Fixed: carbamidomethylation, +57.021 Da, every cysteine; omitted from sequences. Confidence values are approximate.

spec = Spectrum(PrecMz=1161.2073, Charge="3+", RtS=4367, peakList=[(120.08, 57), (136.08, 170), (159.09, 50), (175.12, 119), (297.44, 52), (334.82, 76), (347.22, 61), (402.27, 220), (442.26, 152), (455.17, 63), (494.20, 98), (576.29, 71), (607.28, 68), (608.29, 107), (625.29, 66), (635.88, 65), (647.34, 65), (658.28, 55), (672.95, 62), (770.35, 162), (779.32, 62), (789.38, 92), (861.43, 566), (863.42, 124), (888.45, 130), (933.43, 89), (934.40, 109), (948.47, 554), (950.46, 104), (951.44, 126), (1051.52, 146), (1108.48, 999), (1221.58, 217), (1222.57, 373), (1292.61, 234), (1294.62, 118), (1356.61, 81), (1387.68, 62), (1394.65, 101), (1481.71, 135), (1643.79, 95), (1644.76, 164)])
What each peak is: 1108.48 is y9+, 861.43 is y7+, 948.47 is y8+, 1292.61 is y11+, 1221.58 is y10+, 136.08 is Y immonium, 770.35 is b7-H2O+, 951.44 is b8+, 175.12 is y1+, 494.20 is b5-H2O+, 933.43 is b8-H2O+, 576.29 is y4+, 607.28 is b6-H2O+, 625.29 is b6+, 647.34 is int. PSSLVY, 120.08 is F immonium
Putative peptide: SFGGYLYYPGSYPSSLVYSTALCSPSTCQLR 90%
Formula: C157H229N37O49S2; Precursor error: -0.2 ppm; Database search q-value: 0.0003; Organism: Homo sapiens; Measured neutral mass: 3480.600 Da; Residues whose order the peaks leave open: S1-L6, P9-T20, P25-T27, C28-L30

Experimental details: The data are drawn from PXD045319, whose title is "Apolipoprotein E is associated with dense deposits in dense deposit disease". Material from Homo sapiens was analysed. Sample details: material: laser-microdissected glomeruli (FFPE kidney biopsy). Protease used: trypsin.